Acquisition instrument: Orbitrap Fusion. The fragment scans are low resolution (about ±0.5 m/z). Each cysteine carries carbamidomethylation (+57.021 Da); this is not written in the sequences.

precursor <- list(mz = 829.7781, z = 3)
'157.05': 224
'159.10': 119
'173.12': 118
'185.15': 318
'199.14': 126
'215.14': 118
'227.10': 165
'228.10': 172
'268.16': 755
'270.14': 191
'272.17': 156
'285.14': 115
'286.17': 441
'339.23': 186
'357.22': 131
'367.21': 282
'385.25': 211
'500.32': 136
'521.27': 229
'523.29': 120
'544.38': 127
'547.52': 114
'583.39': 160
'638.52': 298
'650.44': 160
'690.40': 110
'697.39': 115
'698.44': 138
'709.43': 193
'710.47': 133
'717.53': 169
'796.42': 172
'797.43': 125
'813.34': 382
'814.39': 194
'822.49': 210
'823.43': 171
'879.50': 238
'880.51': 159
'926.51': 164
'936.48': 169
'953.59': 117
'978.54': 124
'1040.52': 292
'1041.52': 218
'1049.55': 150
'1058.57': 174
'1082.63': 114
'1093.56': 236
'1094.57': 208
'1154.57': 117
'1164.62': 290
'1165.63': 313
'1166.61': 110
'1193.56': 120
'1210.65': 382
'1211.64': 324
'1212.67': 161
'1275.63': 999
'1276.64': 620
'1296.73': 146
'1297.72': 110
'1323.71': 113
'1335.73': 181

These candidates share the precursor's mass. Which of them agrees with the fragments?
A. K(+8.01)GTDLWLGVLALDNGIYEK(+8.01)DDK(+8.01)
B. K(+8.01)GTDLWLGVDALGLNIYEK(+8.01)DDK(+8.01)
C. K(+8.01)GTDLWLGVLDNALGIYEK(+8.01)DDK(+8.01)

Answer: B (K(+8.01)GTDLWLGVDALGLNIYEK(+8.01)DDK(+8.01)). b and y ion matches: 16 for A, 19 for B and 13 for C.

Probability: 99%
Peak annotations: y2 at 270.14 | y3 at 385.25 | y4 at 521.27 | y5 at 650.44 | y6 at 813.34 | y7 at 926.51 | y8 at 1040.52 | y10 at 1210.65 | y11 at 1323.71 | b5 at 523.29 | b6 at 709.43 | b7 at 822.49 | b8 at 879.50 | b9 at 978.54 | b10 at 1093.56 | b10++ at 547.52 | b11 at 1164.62 | y3-H2O at 367.21 | Imm-W at 159.10 | y6 isotope at 814.39 | b8 isotope at 880.51 | y8 isotope at 1041.52 | b10 isotope at 1094.57 | y10 isotope at 1211.64